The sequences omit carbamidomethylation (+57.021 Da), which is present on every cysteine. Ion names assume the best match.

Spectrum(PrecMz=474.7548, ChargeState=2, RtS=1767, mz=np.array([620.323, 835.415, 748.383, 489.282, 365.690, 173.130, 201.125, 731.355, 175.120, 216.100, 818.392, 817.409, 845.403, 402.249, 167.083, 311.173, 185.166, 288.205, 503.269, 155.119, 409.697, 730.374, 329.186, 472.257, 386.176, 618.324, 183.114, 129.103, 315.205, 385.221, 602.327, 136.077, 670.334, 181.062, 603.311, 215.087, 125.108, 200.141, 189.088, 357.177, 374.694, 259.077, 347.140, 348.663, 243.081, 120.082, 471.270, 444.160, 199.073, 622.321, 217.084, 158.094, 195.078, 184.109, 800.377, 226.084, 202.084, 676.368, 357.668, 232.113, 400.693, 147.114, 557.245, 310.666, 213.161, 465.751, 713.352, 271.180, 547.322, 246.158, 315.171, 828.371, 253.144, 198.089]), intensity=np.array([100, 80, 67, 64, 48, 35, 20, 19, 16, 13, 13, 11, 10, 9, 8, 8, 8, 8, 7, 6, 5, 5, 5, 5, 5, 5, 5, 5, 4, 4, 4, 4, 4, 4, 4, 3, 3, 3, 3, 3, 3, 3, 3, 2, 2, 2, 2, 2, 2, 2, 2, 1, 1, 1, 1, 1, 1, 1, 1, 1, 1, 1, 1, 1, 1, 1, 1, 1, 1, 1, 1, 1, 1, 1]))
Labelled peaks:
y1-NH3: 158.094
a2: 173.130
y1: 175.120
b2-H2O: 183.114
int. SQ-H2O: 198.089
b2: 201.125
int. SN: 202.084
int. SQ: 216.100
y2-NH3: 271.180
y2: 288.205
y5++: 310.666
b3-H2O: 311.173
int. SNL: 315.171
b3: 329.186
int. SQM: 347.140
y6-H2O++: 365.690
y6++: 374.694
y3-NH3: 385.221
y3: 402.249
y7-NH3++: 409.697
precursor-H2O++: 465.751
y4-H2O: 471.270
y4-NH3: 472.257
y4: 489.282
y5: 620.323
y6-H2O: 730.374
y6-NH3: 731.355
y6: 748.383
y7-H2O: 817.409
y7-NH3: 818.392
y7: 835.415
Sequence: LSQMSNLR
Certainty: high
Modifications: none
Calculated monoisotopic mass: 947.4859 Da
Precursor error: +9.7 ppm
Explained intensity: 81%
Bonds covered: 7 of 7
Neutral mass: 947.495 Da

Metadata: Sample: Homo sapiens. Peptides were fragmented with HCD.